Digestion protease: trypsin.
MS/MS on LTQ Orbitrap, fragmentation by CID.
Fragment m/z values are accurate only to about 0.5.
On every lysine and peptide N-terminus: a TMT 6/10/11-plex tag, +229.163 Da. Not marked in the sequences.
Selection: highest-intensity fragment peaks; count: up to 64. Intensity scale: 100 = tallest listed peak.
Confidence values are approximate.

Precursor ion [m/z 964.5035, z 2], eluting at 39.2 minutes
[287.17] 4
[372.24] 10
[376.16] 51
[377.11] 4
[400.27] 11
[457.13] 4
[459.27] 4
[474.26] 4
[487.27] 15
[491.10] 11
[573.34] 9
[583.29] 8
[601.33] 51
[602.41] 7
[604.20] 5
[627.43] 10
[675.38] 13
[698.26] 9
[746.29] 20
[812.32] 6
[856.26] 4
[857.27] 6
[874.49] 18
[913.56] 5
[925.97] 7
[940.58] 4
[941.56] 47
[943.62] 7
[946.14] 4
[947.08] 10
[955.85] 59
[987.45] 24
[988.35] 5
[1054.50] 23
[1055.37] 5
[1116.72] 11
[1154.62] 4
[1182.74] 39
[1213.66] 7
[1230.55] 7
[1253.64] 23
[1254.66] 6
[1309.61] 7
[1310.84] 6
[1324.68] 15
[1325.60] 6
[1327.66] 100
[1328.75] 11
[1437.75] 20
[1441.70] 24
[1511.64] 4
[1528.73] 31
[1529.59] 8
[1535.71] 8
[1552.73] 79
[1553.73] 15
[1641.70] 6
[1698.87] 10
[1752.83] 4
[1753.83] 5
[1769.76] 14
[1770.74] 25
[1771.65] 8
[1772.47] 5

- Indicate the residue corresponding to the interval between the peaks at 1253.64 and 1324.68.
  Here the gap is 71.04, a match for alanine (A) with its residue mass of 71.04.

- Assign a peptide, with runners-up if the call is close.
    GLSNPNELQAAIDSNR (prob. 0.99)

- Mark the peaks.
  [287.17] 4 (b1)
[372.24] 10 (a2)
[376.16] 51 (y3)
[377.11] 4 (y3 iso1)
[400.27] 11 (b2)
[457.13] 4 (?)
[459.27] 4 (a3)
[474.26] 4 (y4-NH3)
[487.27] 15 (b3)
[491.10] 11 (y4)
[573.34] 9 (a4)
[583.29] 8 (b4-H2O)
[601.33] 51 (b4)
[602.41] 7 (b4 iso1)
[604.20] 5 (y5)
[627.43] 10 (?)
[675.38] 13 (y6)
[698.26] 9 (b5)
[746.29] 20 (y7)
[812.32] 6 (?)
[856.26] 4 (y8-H2O)
[857.27] 6 (?)
[874.49] 18 (y8)
[913.56] 5 (a7)
[925.97] 7 (?)
[940.58] 4 (?)
[941.56] 47 (b7)
[943.62] 7 (?)
[946.14] 4 (?)
[947.08] 10 (?)
[955.85] 59 (parent-H2O^2)
[987.45] 24 (y9)
[988.35] 5 (y9 iso1)
[1054.50] 23 (b8)
[1055.37] 5 (b8 iso1)
[1116.72] 11 (y10)
[1154.62] 4 (a9)
[1182.74] 39 (b9)
[1213.66] 7 (y11-NH3)
[1230.55] 7 (y11)
[1253.64] 23 (b10)
[1254.66] 6 (b10 iso1)
[1309.61] 7 (y12-H2O)
[1310.84] 6 (?)
[1324.68] 15 (b11)
[1325.60] 6 (b11 iso1)
[1327.66] 100 (y12)
[1328.75] 11 (y12 iso1)
[1437.75] 20 (b12)
[1441.70] 24 (y13)
[1511.64] 4 (y14-NH3)
[1528.73] 31 (y14)
[1529.59] 8 (y14 iso1)
[1535.71] 8 (b13-NH3)
[1552.73] 79 (b13)
[1553.73] 15 (b13 iso1)
[1641.70] 6 (y15)
[1698.87] 10 (?)
[1752.83] 4 (?)
[1753.83] 5 (b15)
[1769.76] 14 (?)
[1770.74] 25 (?)
[1771.65] 8 (?)
[1772.47] 5 (?)

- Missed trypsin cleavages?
  No missed cleavages.

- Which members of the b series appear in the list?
  b1, b2, b3, b4, b5, b7, b8, b9, b10, b11, b12, b13 and b15.

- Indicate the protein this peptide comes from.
  AT-rich interactive domain-containing protein 3A (ARID3A, Q99856), residues 331 to 346.

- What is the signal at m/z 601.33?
  m/z 601.33, ion b4, the first 4 residues (GLSN), charge 1+.